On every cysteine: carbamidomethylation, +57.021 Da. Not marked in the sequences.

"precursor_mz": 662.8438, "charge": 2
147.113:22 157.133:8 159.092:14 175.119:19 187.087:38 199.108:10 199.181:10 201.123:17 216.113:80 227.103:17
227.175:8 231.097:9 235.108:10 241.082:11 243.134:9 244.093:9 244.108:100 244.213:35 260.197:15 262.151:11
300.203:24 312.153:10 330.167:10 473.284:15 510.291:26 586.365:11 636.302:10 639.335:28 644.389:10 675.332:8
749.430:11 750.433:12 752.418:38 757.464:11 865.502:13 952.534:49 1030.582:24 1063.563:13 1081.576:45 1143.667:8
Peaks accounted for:
m/z 147.113: y1
m/z 260.197: y2
m/z 510.291: y4
m/z 639.335: y5
m/z 752.418: y6
m/z 865.502: y7
m/z 952.534: y8
m/z 1081.576: y9
m/z 244.108: b2
m/z 1063.563: y9-H2O
m/z 216.113: a2
m/z 199.181: LI-CO internal
m/z 201.123: SL internal
m/z 227.175: LI internal
m/z 243.134: IE internal
m/z 312.153: ESL-H2O internal
m/z 330.167: ESL internal
m/z 159.092: Imm-W
Peptide call: GWESLIESYIK [0.99]
Elemental formula: C62H93N13O19; Theoretical neutral mass: 1323.6711 Da; Precursor error: +1.5 ppm; Intensity explained: 61%; Source protein: Ras-GAP domain-containing protein (EHI_002150, B1N462); Protein's organism: Entamoeba histolytica; Precursor neutral mass: 1323.673 Da; Order not fixed by the main ion series: G1-W2, S8-Y9

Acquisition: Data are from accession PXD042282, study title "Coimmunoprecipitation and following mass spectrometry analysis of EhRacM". Sample: Entamoeba histolytica HM-1:IMSS. Sample details: strain: HM-1:IMSS; material: trophozoites; genotype: empty vector (pEhEx-HA mock); treatment: DSP crosslinking; medium: BIS medium; extract: anti-HA co-immunoprecipitation eluate. The enzyme used for digestion was trypsin. Spectrometer: Orbitrap Fusion Lumos.